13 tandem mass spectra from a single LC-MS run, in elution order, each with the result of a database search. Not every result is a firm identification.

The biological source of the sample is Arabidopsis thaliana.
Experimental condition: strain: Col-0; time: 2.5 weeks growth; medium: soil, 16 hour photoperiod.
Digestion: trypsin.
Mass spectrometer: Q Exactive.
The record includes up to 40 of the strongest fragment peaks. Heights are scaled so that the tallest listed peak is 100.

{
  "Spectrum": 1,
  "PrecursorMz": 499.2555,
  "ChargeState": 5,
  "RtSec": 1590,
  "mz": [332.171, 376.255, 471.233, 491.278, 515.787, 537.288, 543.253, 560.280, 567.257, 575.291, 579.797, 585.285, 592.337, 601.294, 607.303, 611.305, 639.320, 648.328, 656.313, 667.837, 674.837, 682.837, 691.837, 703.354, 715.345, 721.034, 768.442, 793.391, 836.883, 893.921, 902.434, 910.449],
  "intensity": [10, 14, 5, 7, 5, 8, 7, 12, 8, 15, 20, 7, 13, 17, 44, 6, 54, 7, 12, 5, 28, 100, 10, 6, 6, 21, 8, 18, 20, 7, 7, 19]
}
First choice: IM[Oxidation]ALDLPHGGHLSH[Carbamidomethyl]GYQTDTKK
P(correct): 0.35
Peak annotations: [(376.26, "y3"), (491.28, "y4"), (560.28, "b5"), (579.80, "b11^2+"), (592.34, "y5"), (607.30, "y16^3+"), (611.31, "y10^2+"), (667.84, "y11^2+"), (703.35, "y6-17"), (721.03, "y19^3+"), (793.39, "y14^2+"), (910.45, "y16^2+")]

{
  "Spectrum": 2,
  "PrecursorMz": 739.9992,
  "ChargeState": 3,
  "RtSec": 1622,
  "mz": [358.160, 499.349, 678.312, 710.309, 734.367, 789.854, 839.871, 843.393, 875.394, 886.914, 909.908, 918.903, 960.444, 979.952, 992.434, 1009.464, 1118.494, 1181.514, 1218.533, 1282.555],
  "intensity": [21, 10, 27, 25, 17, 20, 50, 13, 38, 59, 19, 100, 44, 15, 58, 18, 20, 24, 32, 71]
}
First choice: unassigned

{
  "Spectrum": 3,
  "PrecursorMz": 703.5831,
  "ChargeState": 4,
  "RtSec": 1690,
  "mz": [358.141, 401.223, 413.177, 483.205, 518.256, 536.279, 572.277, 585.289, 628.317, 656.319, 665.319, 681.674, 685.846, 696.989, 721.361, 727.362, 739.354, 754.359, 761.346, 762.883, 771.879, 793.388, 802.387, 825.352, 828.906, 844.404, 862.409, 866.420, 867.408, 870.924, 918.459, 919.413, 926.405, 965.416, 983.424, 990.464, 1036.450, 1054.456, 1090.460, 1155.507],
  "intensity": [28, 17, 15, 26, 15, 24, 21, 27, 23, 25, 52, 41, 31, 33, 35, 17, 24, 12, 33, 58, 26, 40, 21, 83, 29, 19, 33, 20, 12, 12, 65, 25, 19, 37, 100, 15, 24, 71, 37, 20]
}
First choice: SQAETGEIK[Carbamidomethyl]GHYLNATAGTC[Carbamidomethyl]EEM[Oxidation]IK
P(correct): 0.15
Could also be: SQAETGEIKGH[Carbamidomethyl]YLNATAGTC[Carbamidomethyl]EEM[Oxidation]IK (0.10); SQAETGEIKGH[Carbamidomethyl]YLNATAGTC[Carbamidomethyl]EEM[Oxidation]LK (0.10)
Peak annotations (best match): [(413.18, "y6^2+"), (483.21, "y8-18^2+"), (536.28, "y4"), (665.32, "y5"), (727.36, "b13-18^2+"), (793.39, "b14^2+"), (825.35, "y6"), (828.91, "b15^2+"), (870.92, "b16-17^2+"), (926.41, "y7"), (965.42, "y8-18"), (983.42, "y8"), (990.46, "y9-64"), (1036.45, "y9-18"), (1054.46, "y9"), (1155.51, "y10")]

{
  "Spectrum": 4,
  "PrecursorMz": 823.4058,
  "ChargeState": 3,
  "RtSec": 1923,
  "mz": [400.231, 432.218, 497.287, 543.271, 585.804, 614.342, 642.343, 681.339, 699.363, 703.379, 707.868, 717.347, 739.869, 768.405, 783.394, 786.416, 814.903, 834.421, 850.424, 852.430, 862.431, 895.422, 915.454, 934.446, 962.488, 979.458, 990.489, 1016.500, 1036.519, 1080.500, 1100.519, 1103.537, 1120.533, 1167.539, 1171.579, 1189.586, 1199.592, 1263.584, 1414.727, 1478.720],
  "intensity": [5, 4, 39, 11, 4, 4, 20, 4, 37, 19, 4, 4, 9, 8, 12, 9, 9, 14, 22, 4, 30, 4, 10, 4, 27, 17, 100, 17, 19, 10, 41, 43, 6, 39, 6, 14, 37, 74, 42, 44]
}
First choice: RMPSAVGYQPTLSTEM[Oxidation]GTLQER
P(correct): 0.99
Share of listed intensity explained: 72%
Bonds covered: 11 of 21
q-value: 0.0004
Peak annotations: [(432.22, "y3"), (543.27, "b5"), (642.34, "b6"), (699.36, "b7"), (703.38, "y6"), (707.87, "y13-64^2+"), (739.87, "y13^2+"), (786.42, "y7-64"), (850.42, "y7"), (862.43, "b8"), (915.45, "y8-64"), (962.49, "a9"), (979.46, "y8"), (990.49, "b9"), (1016.50, "y9-64"), (1080.50, "y9"), (1103.54, "y10-64"), (1167.54, "y10"), (1171.58, "b11-17"), (1263.58, "y11-17"), (1414.73, "y13-64"), (1478.72, "y13")]

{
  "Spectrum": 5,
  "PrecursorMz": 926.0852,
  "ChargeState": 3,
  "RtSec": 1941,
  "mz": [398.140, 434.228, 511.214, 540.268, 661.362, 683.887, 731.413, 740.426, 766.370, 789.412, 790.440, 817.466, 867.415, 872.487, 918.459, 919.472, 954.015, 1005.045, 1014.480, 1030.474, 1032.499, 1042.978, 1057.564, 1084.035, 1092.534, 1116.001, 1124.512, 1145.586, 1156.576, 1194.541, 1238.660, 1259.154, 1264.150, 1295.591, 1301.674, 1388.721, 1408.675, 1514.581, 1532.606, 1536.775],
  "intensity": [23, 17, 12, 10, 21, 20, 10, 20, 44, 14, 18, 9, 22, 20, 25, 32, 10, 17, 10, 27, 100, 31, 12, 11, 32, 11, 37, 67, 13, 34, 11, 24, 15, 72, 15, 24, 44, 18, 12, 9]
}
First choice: EGNDLYM[Oxidation]EM[Dioxidation]KESGVINEQNLAESK
P(correct): 0.45
Could also be: EGNDLYM[Oxidation]EM[Dioxidation]KESGVINEQNIAESK (0.45)
Peak annotations (best match): [(434.23, "y4"), (511.21, "b5-18"), (661.36, "y6"), (789.41, "y7"), (918.46, "y8"), (1014.48, "y9-18"), (1032.50, "y9"), (1042.98, "y18^2+"), (1116.00, "y19-17^2+"), (1124.51, "y19^2+"), (1145.59, "y10"), (1295.59, "y22^2+"), (1301.67, "y12"), (1388.72, "y13"), (1514.58, "b13-18"), (1532.61, "b13")]

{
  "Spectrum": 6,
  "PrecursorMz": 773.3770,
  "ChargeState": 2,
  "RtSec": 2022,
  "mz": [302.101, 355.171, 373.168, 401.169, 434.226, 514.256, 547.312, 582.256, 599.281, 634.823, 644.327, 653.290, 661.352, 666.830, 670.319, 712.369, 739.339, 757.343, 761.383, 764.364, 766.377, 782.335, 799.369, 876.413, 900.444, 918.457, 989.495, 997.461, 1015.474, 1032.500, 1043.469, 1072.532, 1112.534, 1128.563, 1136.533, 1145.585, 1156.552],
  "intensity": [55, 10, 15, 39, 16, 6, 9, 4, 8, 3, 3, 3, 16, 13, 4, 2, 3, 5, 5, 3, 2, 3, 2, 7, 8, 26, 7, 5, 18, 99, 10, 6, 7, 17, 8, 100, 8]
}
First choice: [Formyl]-ESGVINEQNLAESK
P(correct): 0.45
Could also be: [Formyl]-ESGVINEQNIAESK (0.45)
Peak annotations (best match): [(302.10, "b3"), (401.17, "b4"), (434.23, "y4"), (514.26, "b5"), (547.31, "y5"), (644.33, "y6-17"), (661.35, "y6"), (739.34, "b7-18"), (757.34, "b7"), (764.36, "precursor-18^2+"), (900.44, "y8-18"), (918.46, "y8"), (1015.47, "y9-17"), (1032.50, "y9"), (1112.53, "b10"), (1128.56, "y10-17"), (1145.59, "y10")]

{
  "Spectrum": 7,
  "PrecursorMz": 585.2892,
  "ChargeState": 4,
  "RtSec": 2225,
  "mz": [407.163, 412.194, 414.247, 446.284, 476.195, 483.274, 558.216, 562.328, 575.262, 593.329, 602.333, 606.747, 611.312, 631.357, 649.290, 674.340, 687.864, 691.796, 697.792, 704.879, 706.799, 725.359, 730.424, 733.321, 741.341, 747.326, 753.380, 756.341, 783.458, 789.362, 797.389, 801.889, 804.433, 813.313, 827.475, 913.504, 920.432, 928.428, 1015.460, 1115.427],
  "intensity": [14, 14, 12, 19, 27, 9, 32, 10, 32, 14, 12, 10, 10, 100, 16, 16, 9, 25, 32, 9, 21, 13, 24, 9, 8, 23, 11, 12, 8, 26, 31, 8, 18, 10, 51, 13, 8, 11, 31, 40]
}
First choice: RGM[Oxidation]DVVDMGNPLSVPVGGATLGR plus an aluminium ion in place of three protons (+23.958 Da), site not determined
P(correct): 0.40
Peak annotations: [(407.16, "b7^2+"), (412.19, "b4-64"), (414.25, "y9^2+"), (476.20, "b4"), (558.22, "b10^2+"), (575.26, "b5"), (606.75, "b11^2+"), (631.36, "y7"), (674.34, "b6"), (697.79, "b13-18^2+"), (706.80, "b13^2+"), (730.42, "y8"), (747.33, "b14-18^2+"), (756.34, "b14^2+"), (813.31, "b7"), (827.48, "y9"), (1115.43, "b10")]

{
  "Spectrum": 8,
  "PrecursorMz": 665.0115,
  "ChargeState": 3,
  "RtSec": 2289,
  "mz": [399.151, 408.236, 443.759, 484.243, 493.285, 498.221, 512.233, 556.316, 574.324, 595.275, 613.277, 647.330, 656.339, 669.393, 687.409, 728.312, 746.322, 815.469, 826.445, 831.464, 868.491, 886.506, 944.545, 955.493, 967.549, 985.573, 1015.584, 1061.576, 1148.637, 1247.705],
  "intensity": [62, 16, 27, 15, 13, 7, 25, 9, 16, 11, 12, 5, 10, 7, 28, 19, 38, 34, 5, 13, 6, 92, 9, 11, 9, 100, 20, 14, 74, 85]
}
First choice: KGSITSIQAVYVPADDLTD
P(correct): 0.90
Share of listed intensity explained: 79%
Bonds covered: 7 of 18
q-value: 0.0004
Peak annotations: [(399.15, "PADD internal"), (408.24, "b8^2+"), (443.76, "b9^2+"), (493.29, "b10^2+"), (556.32, "b6-18"), (574.32, "b6"), (669.39, "b7-18"), (687.41, "b7"), (728.31, "y7-18"), (746.32, "y7"), (815.47, "b8"), (868.49, "b9-18"), (886.51, "b9"), (985.57, "b10"), (1148.64, "b11"), (1247.71, "b12")]

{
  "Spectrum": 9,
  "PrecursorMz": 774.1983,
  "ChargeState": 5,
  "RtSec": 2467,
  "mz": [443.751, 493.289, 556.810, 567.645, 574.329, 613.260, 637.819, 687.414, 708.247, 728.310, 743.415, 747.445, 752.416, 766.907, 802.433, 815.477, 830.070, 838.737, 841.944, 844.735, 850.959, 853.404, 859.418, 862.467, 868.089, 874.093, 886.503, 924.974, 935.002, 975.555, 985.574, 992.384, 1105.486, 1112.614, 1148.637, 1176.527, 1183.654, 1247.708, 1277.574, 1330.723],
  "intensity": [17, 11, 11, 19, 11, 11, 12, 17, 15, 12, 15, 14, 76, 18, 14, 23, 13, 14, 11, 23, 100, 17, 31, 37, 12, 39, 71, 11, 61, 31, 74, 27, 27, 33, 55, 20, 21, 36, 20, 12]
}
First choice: KGSITSIQAVYVPADDLTDPAPATTFAHLDATTVLSR + an aluminium ion in place of three protons (+23.958 Da) (site open)
P(correct): 0.40
Peak annotations: [(443.75, "b9^2+"), (493.29, "b10^2+"), (556.81, "y10^2+"), (567.65, "y16^3+"), (574.33, "b6"), (687.41, "b7"), (747.45, "y7"), (766.91, "y14^2+"), (802.43, "y15^2+"), (815.48, "b8"), (841.94, "y16-18^2+"), (850.96, "y16^2+"), (862.47, "y8"), (874.09, "y25^3+"), (886.50, "b9"), (935.00, "y18^2+"), (975.56, "y9"), (985.57, "b10"), (1112.61, "y10"), (1148.64, "b11"), (1183.65, "y11"), (1247.71, "b12"), (1330.72, "y12")]

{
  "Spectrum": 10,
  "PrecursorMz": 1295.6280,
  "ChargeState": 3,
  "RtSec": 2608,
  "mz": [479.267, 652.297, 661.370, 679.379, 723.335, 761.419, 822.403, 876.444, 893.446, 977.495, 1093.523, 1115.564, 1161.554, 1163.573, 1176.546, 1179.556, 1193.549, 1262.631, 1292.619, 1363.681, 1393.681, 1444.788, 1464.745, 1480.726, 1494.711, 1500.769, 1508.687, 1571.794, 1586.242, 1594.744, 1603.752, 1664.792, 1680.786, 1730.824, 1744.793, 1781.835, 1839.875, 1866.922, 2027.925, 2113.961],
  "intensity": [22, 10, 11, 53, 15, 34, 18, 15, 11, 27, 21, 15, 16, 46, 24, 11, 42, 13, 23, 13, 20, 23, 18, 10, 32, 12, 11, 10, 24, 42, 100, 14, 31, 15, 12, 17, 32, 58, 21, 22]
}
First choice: VTPQPGVPPEEAGAAVAAESSTGTWTTEWTDGLTSLDR
P(correct): 0.40
Peak annotations: [(661.37, "b7-18"), (679.38, "b7"), (761.42, "y7"), (876.44, "y8"), (977.50, "y9"), (1163.57, "y10"), (1292.62, "y11"), (1393.68, "y12"), (1494.71, "y13"), (1500.77, "b16"), (1571.79, "b17"), (1594.74, "y31-18^2+"), (1603.75, "y31^2+"), (1680.79, "y14"), (1781.84, "y15"), (2113.96, "y19")]

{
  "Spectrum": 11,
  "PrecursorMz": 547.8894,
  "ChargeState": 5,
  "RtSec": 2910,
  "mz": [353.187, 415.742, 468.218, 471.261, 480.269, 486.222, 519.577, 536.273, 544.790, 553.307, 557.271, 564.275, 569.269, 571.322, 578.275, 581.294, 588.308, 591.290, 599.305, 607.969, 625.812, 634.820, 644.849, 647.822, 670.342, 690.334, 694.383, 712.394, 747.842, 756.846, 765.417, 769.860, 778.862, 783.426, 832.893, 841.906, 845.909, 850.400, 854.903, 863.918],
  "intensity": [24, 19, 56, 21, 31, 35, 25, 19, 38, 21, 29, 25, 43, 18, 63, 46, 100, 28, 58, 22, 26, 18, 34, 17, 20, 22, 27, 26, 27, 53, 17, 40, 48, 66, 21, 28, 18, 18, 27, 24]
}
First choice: ELQDIIAILGLDELSEEDRLTVAR with an aluminium ion in place of three protons (+23.958 Da) (unlocalised)
P(correct): 0.90
Peak annotations: [(353.19, "b3-18"), (415.74, "y7^2+"), (471.26, "y8-18^2+"), (480.27, "y8^2+"), (486.22, "b4"), (519.58, "y13^3+"), (536.27, "y9-17^2+"), (544.79, "y9^2+"), (557.27, "y14^3+"), (581.29, "b5-18"), (588.31, "y10^2+"), (599.31, "b5"), (644.85, "y11^2+"), (694.38, "b6-18"), (712.39, "b6"), (765.42, "b7-18"), (769.86, "y13-18^2+"), (778.86, "y13^2+"), (783.43, "b7"), (854.90, "y15-18^2+"), (863.92, "y15^2+")]

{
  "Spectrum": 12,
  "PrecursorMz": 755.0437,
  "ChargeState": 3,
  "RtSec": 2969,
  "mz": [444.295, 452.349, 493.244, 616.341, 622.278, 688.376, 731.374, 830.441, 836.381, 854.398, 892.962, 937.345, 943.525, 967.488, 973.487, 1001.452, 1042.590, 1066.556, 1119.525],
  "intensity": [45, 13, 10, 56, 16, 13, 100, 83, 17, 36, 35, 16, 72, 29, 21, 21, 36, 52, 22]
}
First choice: unassigned

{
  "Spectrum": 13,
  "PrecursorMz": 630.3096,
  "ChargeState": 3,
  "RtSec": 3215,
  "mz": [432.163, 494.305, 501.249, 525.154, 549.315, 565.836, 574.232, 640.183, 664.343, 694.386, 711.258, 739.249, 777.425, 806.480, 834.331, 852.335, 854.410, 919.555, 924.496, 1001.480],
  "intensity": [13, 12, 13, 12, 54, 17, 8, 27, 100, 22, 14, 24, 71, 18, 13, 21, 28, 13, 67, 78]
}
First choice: DAEGQDVLLFIDNIFR with an aluminium ion in place of three protons (+23.958 Da); the site is not settled
P(correct): 0.90
Peak annotations: [(525.15, "b5"), (549.32, "y4"), (640.18, "b6"), (664.34, "y5"), (711.26, "a7"), (739.25, "b7"), (777.43, "y6"), (834.33, "b8-18"), (852.34, "b8"), (924.50, "y7")]